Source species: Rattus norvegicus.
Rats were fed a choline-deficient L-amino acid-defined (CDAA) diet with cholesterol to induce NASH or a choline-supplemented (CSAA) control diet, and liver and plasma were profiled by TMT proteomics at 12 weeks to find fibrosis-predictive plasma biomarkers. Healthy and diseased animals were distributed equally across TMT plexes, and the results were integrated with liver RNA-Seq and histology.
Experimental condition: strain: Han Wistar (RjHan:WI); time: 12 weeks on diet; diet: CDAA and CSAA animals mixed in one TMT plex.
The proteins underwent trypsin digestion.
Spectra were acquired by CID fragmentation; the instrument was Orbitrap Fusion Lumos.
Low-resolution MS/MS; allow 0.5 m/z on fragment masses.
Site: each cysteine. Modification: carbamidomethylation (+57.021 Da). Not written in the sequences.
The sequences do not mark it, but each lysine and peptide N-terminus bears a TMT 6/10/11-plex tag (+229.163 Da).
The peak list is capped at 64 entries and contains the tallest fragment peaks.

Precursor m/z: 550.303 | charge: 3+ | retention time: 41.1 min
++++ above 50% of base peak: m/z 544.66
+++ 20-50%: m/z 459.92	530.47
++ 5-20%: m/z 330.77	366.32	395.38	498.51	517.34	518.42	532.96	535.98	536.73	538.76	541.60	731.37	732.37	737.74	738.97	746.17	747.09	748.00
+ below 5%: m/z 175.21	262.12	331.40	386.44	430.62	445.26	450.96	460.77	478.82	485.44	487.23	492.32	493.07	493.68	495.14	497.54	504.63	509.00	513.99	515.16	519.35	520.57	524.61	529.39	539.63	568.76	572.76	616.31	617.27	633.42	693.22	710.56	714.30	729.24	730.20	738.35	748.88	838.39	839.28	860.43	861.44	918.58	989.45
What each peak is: y3^2 +QKR = 330.77 | y4^2 +E = 395.38 | y5^2 +E = 459.92 | y6^2 +N(+0.98) = 517.34 | b3 +TRE = 616.31 | b4 +N(+0.98) = 731.37 | b4^2 = 366.32 | b5 +E = 860.43 | precursor-18^3 = 544.66 | b3 M+1 = 617.27 | b4 M+1 = 732.37 | b5 M+1 = 861.44
Sequence: TREN(+0.98)EEQKR, high
Modifications: deamidation on N4; Formula: C62[13C]8H119N19[15N]2O24; Calculated mass: 1647.8946 Da; Share of listed intensity explained: 47%; Cleavages seen: 4 of 8; Precursor neutral mass: 1647.887 Da; Residues the ladder does not order: T1-E3, Q7-R9